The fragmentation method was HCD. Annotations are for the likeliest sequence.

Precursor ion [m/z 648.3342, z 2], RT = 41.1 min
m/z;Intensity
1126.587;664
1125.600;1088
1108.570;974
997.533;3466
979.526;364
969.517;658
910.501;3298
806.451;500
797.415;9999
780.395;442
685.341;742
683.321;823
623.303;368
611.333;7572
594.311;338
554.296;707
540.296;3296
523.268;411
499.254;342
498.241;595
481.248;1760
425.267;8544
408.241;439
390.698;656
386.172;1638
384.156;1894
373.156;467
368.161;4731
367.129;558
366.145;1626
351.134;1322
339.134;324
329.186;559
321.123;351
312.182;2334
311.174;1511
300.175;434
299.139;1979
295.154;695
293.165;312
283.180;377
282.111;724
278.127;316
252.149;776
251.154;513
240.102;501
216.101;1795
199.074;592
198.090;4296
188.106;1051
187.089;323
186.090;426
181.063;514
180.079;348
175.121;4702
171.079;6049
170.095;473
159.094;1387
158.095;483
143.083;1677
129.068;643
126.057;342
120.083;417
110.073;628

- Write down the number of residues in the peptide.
  A total of 10 residues.

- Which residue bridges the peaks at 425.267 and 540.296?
  Between the peaks lies a gap of 115.029, matching aspartate (D), for which the residue mass is 115.027.

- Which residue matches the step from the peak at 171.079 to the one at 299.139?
  Peak-to-peak difference 128.060; matches glutamine (Q), residue mass 128.059.

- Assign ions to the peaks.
  110.073 = Imm-H | 143.083 = a1 | 158.095 = y1-NH3 | 159.094 = Imm-W | 171.079 = b1 | 175.121 = y1 | 188.106 = int QS-CO | 198.090 = int QS-H2O | 216.101 = int QS | 251.154 = int IH | 282.111 = b2-NH3 | 295.154 = y2-NH3 | 299.139 = b2 | 300.175 = int LW | 311.174 = int QSL-H2O | 312.182 = y2 | 329.186 = int QSL | 368.161 = b3-H2O | 373.156 = int WAD | 386.172 = b3 | 390.698 = y6-NH3++ | 408.241 = y3-NH3 | 425.267 = y3 | 481.248 = b4-H2O | 499.254 = b4 | 523.268 = y4-NH3 | 540.296 = y4 | 554.296 = y9-H2O++ | 594.311 = y5-NH3 | 611.333 = y5 | 685.341 = b5 | 780.395 = y6-NH3 | 797.415 = y6 | 910.501 = y7 | 979.526 = y8-H2O | 997.533 = y8 | 1108.570 = y9-NH3 | 1125.600 = y9

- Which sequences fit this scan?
  [Acetyl]-QQSLWADIHR 99%

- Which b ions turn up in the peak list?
  b1, b2, b3, b4 and b5.

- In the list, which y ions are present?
  y1, y2, y3, y4, y5, y6, y7, y8 and y9.

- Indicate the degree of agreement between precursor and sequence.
  Theoretical m/z = 648.3282, thus error = +9.3 ppm.